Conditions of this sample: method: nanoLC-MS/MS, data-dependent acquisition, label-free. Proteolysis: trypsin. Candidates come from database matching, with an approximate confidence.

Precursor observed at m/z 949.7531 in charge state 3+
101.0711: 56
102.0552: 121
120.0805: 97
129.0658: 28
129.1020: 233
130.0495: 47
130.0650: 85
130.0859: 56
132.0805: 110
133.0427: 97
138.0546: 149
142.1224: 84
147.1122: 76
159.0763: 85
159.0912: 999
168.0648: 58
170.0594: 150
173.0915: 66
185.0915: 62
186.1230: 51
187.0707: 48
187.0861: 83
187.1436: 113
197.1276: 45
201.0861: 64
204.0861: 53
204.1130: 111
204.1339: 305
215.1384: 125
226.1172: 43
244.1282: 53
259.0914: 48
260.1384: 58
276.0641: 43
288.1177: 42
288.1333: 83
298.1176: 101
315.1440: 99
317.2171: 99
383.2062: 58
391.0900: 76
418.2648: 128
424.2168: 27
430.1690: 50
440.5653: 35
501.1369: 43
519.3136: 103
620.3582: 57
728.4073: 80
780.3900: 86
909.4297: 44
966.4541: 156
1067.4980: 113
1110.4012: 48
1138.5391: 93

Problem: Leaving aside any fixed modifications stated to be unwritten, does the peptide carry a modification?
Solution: Reportable modification: yes; carbamidomethylation on C6 and carbamidomethylation on C19.

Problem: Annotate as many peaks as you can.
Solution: y1 (147.1122); y2 (204.1339); y3 (317.2171); y4 (418.2648); y5 (519.3136); y6 (620.3582); y7 (780.3900); y8 (909.4297); y9 (966.4541); y10 (1067.4980); y11 (1138.5391); b2 (215.1384); y1-H2O (129.1020); y1-NH3 (130.0859); y2-H2O (186.1230); b2-H2O (197.1276); b3-H2O (383.2062); a2 (187.1436); internal-TG (159.0763); internal-AT (173.0915); internal-DA (187.0707); internal-AE (201.0861); internal-KD (244.1282); internal-EE (259.0914); internal-TW-CO (260.1384); internal-DC[Carbamidomethyl] (276.0641); internal-TGE (288.1177); internal-TW (288.1333); internal-WQ (315.1440); internal-DC[Carbamidomethyl]D (391.0900); internal-WQD (430.1690); immonium Q (101.0711); immonium E (102.0552); immonium F (120.0805); immonium C(cam) (133.0427); immonium W (159.0912)

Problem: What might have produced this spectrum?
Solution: LTWQDC[Carbamidomethyl]DFKDAEEAATGEC[Carbamidomethyl]TTTLGK
ID confidence: near certain, 99%
Also possible: -